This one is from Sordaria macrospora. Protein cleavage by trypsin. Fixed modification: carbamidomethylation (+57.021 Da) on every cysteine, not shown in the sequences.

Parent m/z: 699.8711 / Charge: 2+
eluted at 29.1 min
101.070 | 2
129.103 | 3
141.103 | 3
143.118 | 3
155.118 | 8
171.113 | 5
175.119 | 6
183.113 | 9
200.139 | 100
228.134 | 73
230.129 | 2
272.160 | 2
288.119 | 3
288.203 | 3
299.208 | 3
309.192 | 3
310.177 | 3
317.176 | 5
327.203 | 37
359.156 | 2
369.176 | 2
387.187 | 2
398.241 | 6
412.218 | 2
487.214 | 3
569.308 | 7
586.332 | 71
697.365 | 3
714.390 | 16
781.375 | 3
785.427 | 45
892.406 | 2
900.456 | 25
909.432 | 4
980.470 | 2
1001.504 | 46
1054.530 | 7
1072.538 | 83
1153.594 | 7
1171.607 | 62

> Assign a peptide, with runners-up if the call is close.
NIVATDAQPSNIR
ID confidence: 99%
Runners-up: n/a

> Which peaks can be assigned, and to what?
101.070 immonium Q; 143.118 internal VA-CO; 171.113 internal VA; 175.119 y1; 200.139 a2; 228.134 b2; 272.160 internal VAT; 288.119 internal ATD; 288.203 y2; 299.208 a3; 309.192 b3-H2O; 310.177 b3-NH3; 327.203 b3; 359.156 internal ATDA; 387.187 internal VATD; 398.241 b4; 412.218 internal PSNI; 569.308 y5-NH3; 586.332 y5; 697.365 y6-NH3; 714.390 y6; 785.427 y7; 900.456 y8; 980.470 b10-NH3; 1001.504 y9; 1054.530 y10-H2O; 1072.538 y10; 1153.594 y11-H2O; 1171.607 y11

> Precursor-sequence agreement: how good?
With a calculated m/z of 699.8704, the error comes to +1.0 ppm.

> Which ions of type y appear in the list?
y1, y2, y5, y6, y7, y8, y9, y10 and y11.